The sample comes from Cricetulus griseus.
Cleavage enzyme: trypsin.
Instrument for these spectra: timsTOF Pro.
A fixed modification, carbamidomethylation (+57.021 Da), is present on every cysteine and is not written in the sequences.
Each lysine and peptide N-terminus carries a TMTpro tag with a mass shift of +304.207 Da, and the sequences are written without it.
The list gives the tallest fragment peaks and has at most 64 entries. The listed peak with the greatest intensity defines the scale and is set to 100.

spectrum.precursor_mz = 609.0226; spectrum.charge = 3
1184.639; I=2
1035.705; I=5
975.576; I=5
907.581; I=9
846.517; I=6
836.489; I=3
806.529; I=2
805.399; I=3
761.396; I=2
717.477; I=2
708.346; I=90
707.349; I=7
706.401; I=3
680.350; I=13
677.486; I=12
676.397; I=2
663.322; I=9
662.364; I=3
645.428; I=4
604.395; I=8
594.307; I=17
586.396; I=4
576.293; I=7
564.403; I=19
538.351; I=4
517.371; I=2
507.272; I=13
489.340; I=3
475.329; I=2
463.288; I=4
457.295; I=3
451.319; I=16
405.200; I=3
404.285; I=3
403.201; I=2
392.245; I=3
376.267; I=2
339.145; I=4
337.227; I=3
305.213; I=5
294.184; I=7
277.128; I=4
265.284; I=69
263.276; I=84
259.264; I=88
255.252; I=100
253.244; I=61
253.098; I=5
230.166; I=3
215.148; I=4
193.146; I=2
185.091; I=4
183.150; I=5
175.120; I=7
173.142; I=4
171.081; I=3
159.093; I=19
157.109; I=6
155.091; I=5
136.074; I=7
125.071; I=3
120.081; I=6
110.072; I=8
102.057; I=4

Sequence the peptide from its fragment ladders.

Neutral precursor mass: 1824.046 Da, from m/z 609.0226 at charge 3+.

y ions read from the C-terminal end; the starting point is water plus a proton (19.018):
y1 451.319: +432.301 = K(+304.21)
y2 564.403: +113.084 = L/I
y3 677.486: +113.083 = L/I
y4 806.529: +129.043 = E
y5 907.581: +101.052 = T
End of the y ladder to MH+: 917.47 = an unread stretch

In the b series, reading runs from the N-terminus and begins at a proton (1.007):
b1 392.245: +391.238 = S with the terminal +304.21
b2 507.272: +115.027 = D
b3 594.307: +87.035 = S
b4 708.346: +114.039 = N
b5 805.399: +97.053 = P

The complement of y 907.581 lies 113.08 from b 805.399: L/I

The matching sequence is SDSNPLTEILK, which has a calculated mass of 1824.049 Da. Caveat: nothing in these steps tells L from I.

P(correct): 0.99
Peaks accounted for:
intact tag: 305.213
b1: 392.245
y1: 451.319
b2: 507.272
y2: 564.403
b3-H2O: 576.293
b3: 594.307
y3: 677.486
a4: 680.350
b4: 708.346
b5: 805.399
y4: 806.529
y5: 907.581